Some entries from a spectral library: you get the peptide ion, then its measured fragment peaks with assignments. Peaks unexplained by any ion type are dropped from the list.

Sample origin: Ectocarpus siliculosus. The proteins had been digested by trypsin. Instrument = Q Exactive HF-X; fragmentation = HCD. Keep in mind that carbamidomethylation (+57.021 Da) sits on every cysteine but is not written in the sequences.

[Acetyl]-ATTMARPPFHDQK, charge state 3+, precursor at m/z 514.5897
110.072 243 H immonium; 114.055 86 b1; 120.081 430 F immonium; 129.103 1000 y1-H2O; 130.087 278 y1-NH3; 147.113 385 y1; 197.093 91 b2-H2O; 215.103 78 b2;
257.161 200 y2-H2O; 258.144 238 y2-NH3; 275.171 170 y2; 298.139 129 b3-H2O; 359.186 48 int MAR; 390.199 85 y3; 527.260 79 y4; 548.285 222 y9²⁺;
594.270 55 int PPFHD; 613.808 449 y10²⁺; 655.332 56 y11-H2O²⁺; 656.325 71 b6-H2O; 664.334 269 y11²⁺; 714.858 109 y12²⁺; 868.429 87 b8
Confidence: near certain

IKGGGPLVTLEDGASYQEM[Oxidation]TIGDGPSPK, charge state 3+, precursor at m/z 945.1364
215.139 88 int TL; 223.107 86 int SY-CO; 226.156 55 y2-H2O; 242.187 50 b2; 244.166 319 y2; 251.103 65 int SY; 258.109 61 int QE; 292.128 81 int YQ;
344.181 46 int TLE; 379.161 39 int SYQ; 405.144 44 int QEM[Oxidation]; 428.254 101 y4; 459.211 46 int TLED; 485.272 725 y5; 510.305 44 b6; 600.297 157 y6;
619.339 40 b13²⁺; 623.386 144 b7; 629.296 156 y12-H2O²⁺; 638.294 51 y12²⁺; 639.305 77 y7-H2O; 657.320 1000 y7; 689.376 76 b15-H2O²⁺; 689.868 47 b15-NH3²⁺;
698.366 48 b15²⁺; 719.833 43 y13²⁺; 720.333 62 y13²⁺ 13C; 722.457 465 b8; 770.406 348 y8; 805.481 45 b9-H2O; 823.502 165 b9; 843.936 40 b17²⁺;
853.440 94 y9-H2O; 871.452 436 y9; 908.451 60 b18²⁺; 936.583 85 b10; 939.456 49 precursor-NH3³⁺; 954.491 182 y10-CH4SO; 973.482 36 b19-NH3²⁺; 1000.477 45 y10-H2O;
1018.489 355 y10; 1023.504 59 b20-H2O²⁺; 1083.533 202 y11-CH4SO; 1129.518 106 y11-H2O; 1147.529 503 y11; 1180.656 109 b12; 1194.576 86 b24-H2O²⁺; 1211.588 116 y12-CH4SO;
1237.660 58 b13; 1257.562 47 y12-H2O; 1258.570 188 y12-NH3; 1275.594 318 y12; 1308.724 208 b14; 1377.747 114 b15-H2O; 1395.747 200 b15; 1438.651 128 y13;
1508.667 49 y14-NH3; 1525.684 142 y14; 1540.777 46 b16-H2O; 1558.801 132 b16; 1686.844 63 b17
Confidence: near certain

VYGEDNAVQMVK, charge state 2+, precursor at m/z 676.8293
101.072 36 Q immonium; 102.056 46 E immonium; 129.103 203 y1-H2O; 130.087 95 y1-NH3; 136.076 1000 Y immonium; 147.113 223 y1; 159.077 62 int GE-CO; 187.071 60 int GE;
193.098 26 int YG-CO; 221.092 84 int YG; 228.135 26 int VQ; 235.144 985 a2; 246.182 79 y2; 263.139 232 b2; 301.115 31 int DNA; 320.162 92 b3;
350.135 49 int YGE; 359.174 29 int VQM; 377.223 99 y3; 400.181 23 int DNAV; 449.200 20 b4; 465.160 42 int YGED; 487.269 38 y4-H2O; 488.256 70 y4-NH3;
505.281 167 y4; 604.349 111 y5; 627.295 46 y11²⁺; 749.317 20 b7; 789.430 97 y7; 904.457 157 y8; 1033.499 62 y9; 1073.498 36 y10-NH3;
1090.520 578 y10; 1253.596 70 y11
Confidence: near certain

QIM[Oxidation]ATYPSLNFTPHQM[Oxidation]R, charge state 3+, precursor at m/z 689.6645
175.119 349 y1; 214.155 469 a2; 224.139 99 b2-H2O; 242.151 147 b2; 302.117 229 int M[Oxidation]AT-H2O; 310.667 89 y5-CH4SO²⁺; 320.126 92 int M[Oxidation]AT; 342.667 225 y5²⁺;
371.176 110 b3-H2O; 372.159 823 b3-NH3; 386.212 85 y3-CH4SO; 412.220 161 int PSLN; 443.197 157 b4-NH3; 450.214 105 y3; 460.219 175 b4; 543.263 100 b5-H2O;
620.326 662 y5-CH4SO; 640.328 180 y11-CH4SO²⁺; 663.321 134 y11-H2O²⁺; 672.330 629 y11²⁺; 684.324 1000 y5; 706.325 282 b6-H2O; 721.860 100 y12-CH4SO²⁺; 745.347 90 y12-NH3²⁺;
753.865 213 y12²⁺; 785.373 321 y6; 868.441 172 y7-CH4SO; 890.411 315 b8-H2O; 932.433 535 y7; 982.489 227 y8-CH4SO; 1046.490 213 y8; 1279.655 173 y11-CH4SO;
1343.652 213 y11
Confidence: near certain

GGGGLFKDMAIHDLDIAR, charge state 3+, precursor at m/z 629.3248
143.117 63 int GL-CO; 171.111 62 int GL; 175.119 355 y1; 201.097 85 a4; 229.094 232 b4; 246.154 63 y2; 253.093 193 int HD; 276.169 83 int FK;
314.182 388 a5; 318.109 74 int DMA; 342.174 133 b5; 359.239 402 y3; 420.222 880 y7²⁺; 474.267 184 y4; 476.765 88 y8²⁺; 481.200 78 int HDLD;
489.240 65 b6; 512.279 56 y9²⁺; 572.299 59 y15³⁺; 577.801 117 y10²⁺; 587.352 425 y5; 591.313 125 y16³⁺; 592.797 85 b12²⁺; 610.318 90 y17³⁺;
635.318 180 y11²⁺; 650.310 152 b13²⁺; 699.366 266 y12²⁺; 702.377 1000 y6; 732.366 153 b8; 764.365 172 b15²⁺; 772.899 246 y13²⁺; 839.436 717 y7;
863.410 115 b9; 934.443 391 b10; 952.517 121 y8; 1023.556 85 y9; 1047.527 288 b11
Confidence: near certain